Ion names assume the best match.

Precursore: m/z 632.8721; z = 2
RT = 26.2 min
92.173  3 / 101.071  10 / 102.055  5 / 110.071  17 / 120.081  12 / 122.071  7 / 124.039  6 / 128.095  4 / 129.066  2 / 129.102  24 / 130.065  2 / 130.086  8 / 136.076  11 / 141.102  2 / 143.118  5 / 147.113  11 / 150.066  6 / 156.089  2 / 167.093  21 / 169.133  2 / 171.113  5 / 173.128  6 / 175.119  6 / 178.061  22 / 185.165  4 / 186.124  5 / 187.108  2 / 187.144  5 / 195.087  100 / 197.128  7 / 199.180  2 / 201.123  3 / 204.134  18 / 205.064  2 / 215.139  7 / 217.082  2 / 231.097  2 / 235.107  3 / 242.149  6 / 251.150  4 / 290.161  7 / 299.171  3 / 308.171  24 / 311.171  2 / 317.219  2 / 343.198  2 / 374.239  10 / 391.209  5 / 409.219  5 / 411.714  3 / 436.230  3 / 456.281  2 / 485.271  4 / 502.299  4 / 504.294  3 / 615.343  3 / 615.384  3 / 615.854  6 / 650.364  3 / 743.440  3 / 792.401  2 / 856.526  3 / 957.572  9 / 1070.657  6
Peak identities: Imm-Q 101.071, Imm-H 110.071, y1-H2O 129.102, y1-NH3 130.086, int(GL-CO) 143.118, y1 147.113, a2 167.093, int(GL) 171.113, y2-H2O 186.124, y2-NH3 187.108, int(LT-CO) 187.144, b2 195.087, int(LT-H2O) 197.128, y2 204.134, int(LT) 215.139, int(LQ) 242.149, int(HL) 251.150, b3-H2O 290.161, int(LQG) 299.171, b3 308.171, y3 317.219, int(TLQ) 343.198, y4 374.239, b4-H2O 391.209, b4 409.219, int(LTLQ) 456.281, y5-NH3 485.271, y5 502.299, b5-H2O 504.294, y6 615.384, b6 650.364, y7 743.440, y8 856.526, y9 957.572, y10 1070.657
Rank 1: GHLTLQLQGLGK
Match confidence: secure
Mass error: -0.2 ppm | Share of listed intensity explained: 72% | Protein: Phenylalanine--tRNA ligase alpha subunit (pheS, B6EN08) | Residues: 36-47 | Organism: Aliivibrio salmonicida | Measured neutral mass: 1263.730 Da | Order not fixed by the main ion series: G1-H2

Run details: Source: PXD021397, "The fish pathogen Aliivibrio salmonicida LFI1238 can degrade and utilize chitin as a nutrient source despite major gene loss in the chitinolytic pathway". Species sampled: Aliivibrio salmonicida LFI1238. Experimental condition: strain: LFI1238; medium: minimal medium with 1% beta-chitin as sole carbon source; time: mid-exponential phase. Digestion enzyme: trypsin. Fragment spectra were generated by HCD and measured on Q Exactive.